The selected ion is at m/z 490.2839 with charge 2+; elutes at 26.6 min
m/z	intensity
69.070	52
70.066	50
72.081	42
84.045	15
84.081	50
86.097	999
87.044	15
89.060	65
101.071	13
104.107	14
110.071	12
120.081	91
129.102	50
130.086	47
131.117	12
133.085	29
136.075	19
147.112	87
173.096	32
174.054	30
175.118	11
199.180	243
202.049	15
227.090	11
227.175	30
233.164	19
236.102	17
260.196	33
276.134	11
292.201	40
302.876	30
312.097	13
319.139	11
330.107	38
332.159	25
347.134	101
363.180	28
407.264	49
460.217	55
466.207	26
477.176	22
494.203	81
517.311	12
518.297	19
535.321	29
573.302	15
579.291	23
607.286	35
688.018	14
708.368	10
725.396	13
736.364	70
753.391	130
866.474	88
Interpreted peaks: 147.112 = y1; 260.196 = y2; 407.264 = y3; 535.321 = y4; 753.391 = y5; 866.474 = y6; 227.175 = b2; 573.302 = b4; 129.102 = y1-H2O; 130.086 = y1-NH3; 517.311 = y4-H2O; 518.297 = y4-NH3; 736.364 = y5-NH3; 199.180 = a2; 276.134 = int. QF; 319.139 = int. W(diox)Q-CO; 332.159 = int. IW(diox); 347.134 = int. W(diox)Q; 460.217 = int. IW(diox)Q; 494.203 = int. W(diox)QF; 607.286 = int. IW(diox)QF; 84.045 = Imm-Q-NH3; 84.081 = Imm-K-NH3; 86.097 = Imm-L/I; 101.071 = Imm-Q; 120.081 = Imm-F
Candidate: IIW(diox)QFIK
Reliability: highly likely, 90%
Alternative assignments: none found
Elemental formula: C49H74N10O11
Monoisotopic mass: 978.5539 Da
Mass error: -0.6 ppm
Intensity explained: 77%
Precursor neutral mass: 978.553 Da

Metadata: The biological source of the sample is Mus musculus. Conditions of this sample: treatment: anti-MCCA antibody pull-down. Enzyme: trypsin. Acquisition: HCD on Q Exactive.